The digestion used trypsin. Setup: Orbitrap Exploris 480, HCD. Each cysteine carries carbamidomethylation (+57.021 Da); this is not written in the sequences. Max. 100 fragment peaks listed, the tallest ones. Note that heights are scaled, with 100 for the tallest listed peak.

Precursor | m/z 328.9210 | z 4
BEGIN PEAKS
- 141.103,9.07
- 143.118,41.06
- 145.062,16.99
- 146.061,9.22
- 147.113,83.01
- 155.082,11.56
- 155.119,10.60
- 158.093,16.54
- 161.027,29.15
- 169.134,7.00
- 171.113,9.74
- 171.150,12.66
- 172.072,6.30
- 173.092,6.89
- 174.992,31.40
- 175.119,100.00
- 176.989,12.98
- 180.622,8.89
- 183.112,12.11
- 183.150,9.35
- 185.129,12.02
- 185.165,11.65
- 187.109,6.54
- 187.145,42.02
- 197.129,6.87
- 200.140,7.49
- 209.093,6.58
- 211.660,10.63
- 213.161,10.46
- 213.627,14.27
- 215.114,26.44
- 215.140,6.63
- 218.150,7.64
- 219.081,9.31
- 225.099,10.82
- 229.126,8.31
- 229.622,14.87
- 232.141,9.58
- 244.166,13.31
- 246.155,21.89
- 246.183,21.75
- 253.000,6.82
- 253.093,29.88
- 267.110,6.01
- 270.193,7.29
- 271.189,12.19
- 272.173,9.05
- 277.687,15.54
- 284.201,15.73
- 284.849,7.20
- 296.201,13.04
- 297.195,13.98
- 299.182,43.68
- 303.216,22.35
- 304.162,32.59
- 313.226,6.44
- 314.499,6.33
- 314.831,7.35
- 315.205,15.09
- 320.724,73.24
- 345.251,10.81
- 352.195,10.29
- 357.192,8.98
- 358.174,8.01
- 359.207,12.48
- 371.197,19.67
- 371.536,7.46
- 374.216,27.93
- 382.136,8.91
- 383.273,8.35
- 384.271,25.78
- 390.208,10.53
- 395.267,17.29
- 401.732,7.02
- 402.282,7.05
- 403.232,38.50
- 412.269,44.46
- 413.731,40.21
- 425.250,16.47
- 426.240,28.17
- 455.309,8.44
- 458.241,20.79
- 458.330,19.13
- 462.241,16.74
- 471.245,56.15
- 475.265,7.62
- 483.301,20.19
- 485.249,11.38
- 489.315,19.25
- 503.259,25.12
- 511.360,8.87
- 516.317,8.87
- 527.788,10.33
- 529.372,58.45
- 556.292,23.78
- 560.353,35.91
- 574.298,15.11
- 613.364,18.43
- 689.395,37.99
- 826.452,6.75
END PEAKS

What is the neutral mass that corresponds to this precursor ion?
From (m/z − 1.00728) × 4 we get 1311.655 Da.

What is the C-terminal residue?
That is arginine (R).

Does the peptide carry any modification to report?
None to report.

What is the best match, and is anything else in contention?
SGGGIDHEASVKR (high)

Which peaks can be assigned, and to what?
145.062 b2 | 158.093 y1-NH3 | 172.072 int GGG | 175.119 y1 | 297.195 int SVK-H2O | 303.216 y2 | 314.499 y8^3 | 314.831 y8^3+i | 315.205 int SVK | 352.195 y9^3 | 371.197 y10^3 | 382.136 int DHE | 384.271 y3-H2O | 390.208 y11^3 | 402.282 y3 | 413.731 y7^2 | 462.241 y8-H2O^2 | 471.245 y8^2 | 489.315 y4 | 527.788 y9^2 | 556.292 y10^2 | 560.353 y5 | 689.395 y6 | 826.452 y7

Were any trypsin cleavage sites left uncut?
Yes, 1: after K12.

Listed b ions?
b2.

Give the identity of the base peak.
The ion observed at m/z 175.119 is y1. It represents the last residue (R), charge 1+.

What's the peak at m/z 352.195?
The ion at m/z 352.195 is y9^3, corresponding to the last 9 residues (IDHEASVKR), charge 3+.